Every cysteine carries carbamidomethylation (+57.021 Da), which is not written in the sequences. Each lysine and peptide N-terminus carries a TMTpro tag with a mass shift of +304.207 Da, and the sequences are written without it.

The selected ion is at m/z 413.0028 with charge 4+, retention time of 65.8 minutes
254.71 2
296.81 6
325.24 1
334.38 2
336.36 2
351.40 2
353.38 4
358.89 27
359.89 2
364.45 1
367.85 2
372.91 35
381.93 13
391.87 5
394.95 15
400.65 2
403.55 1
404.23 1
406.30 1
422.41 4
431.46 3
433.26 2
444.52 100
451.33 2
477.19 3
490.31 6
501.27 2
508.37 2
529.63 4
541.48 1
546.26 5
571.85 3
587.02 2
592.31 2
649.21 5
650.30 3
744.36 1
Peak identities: 394.95: y4++; 444.52: y5++; 529.63: y7++; 353.38: y7+++; 477.19: b2; 649.21: b4; 381.93: b5++; 431.46: b6++; 433.26: y1-H2O; 546.26: y2-H2O; 372.91: b5-H2O++; 422.41: b6-H2O++; 650.30: b4 13C
Sequences that fit:
1) TADGIVSHLK	99%
Mods: only the fixed ones; Formula: C61[13C]14H127N15[15N]4O21; Monoisotopic mass: 1647.9805 Da; Bond coverage: 5 of 9; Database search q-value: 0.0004; Organism: Mus musculus; Observed mass: 1647.982 Da; Order not fixed by the main ion series: T1-A2, S7-K10

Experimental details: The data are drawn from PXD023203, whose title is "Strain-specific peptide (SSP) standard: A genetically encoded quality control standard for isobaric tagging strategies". The sample originates from Mus musculus. The sample: material: liver; mixed channels: liver from 8 mouse strains (129S1/SvImJ, A/J, C57BL/6J, CAST/EiJ, NOD/ShiLtJ, NZO/HlLtJ, PWK/PhJ, WSB/EiJ). The digesting enzyme was trypsin. The peptide ions were fragmented by CID; the mass spectrometer was Orbitrap Eclipse. MS2 resolution: low (0.5 m/z tolerance).